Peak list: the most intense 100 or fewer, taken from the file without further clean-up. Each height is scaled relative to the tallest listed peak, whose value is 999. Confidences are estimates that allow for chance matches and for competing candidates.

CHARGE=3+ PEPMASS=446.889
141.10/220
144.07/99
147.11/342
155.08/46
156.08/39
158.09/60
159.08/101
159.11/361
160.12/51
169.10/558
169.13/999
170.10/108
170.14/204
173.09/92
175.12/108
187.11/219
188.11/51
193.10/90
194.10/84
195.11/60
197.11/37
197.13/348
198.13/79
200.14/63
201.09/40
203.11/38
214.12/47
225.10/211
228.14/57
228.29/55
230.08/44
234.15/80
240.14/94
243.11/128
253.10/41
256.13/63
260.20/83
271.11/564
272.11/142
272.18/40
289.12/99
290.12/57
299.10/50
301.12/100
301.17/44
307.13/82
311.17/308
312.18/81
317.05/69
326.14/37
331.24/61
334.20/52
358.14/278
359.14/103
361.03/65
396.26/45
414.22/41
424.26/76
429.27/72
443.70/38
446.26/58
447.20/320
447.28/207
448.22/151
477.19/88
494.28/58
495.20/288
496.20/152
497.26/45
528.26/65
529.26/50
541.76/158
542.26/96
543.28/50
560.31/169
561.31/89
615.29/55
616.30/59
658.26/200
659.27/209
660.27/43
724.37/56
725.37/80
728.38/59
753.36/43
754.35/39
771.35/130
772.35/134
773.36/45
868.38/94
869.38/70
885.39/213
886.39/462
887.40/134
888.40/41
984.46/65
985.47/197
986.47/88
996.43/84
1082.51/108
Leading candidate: VSAPVNLYHSHD - 99%
Mods: none
Chemical formula: C59H87N17O19
Calculated monoisotopic mass: 1337.6364 Da
Intensity explained: 34%
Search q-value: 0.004
Identified fragments: a2 (159.11), a2 isotope (160.12), b2-H2O (169.10), b2-H2O isotope (170.10), b2 (187.11), b2 isotope (188.11), b3-H2O (240.14), y2-H2O (253.10), SAP internal (256.13), y2 (271.11), y2 isotope (272.11), PVN internal (311.17), PVN internal isotope (312.18), y3 (358.14), y3 isotope (359.14), LYH internal (414.22), PVNL internal (424.26), y4-H2O (477.19), y4 (495.20), y4 isotope (496.20), NLYH internal (528.26), y5 (658.26), y6 (771.35), y7 (885.39), y8 (984.46)

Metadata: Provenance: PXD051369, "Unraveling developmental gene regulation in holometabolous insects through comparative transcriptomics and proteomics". In terms of species, the sample is from Bombyx mori. Conditions of this sample: material: whole animal; time: egg, freshly laid (white); stage: egg. The peptides result from digestion with trypsin. Fragmentation by HCD; spectra measured on Orbitrap Exploris 480.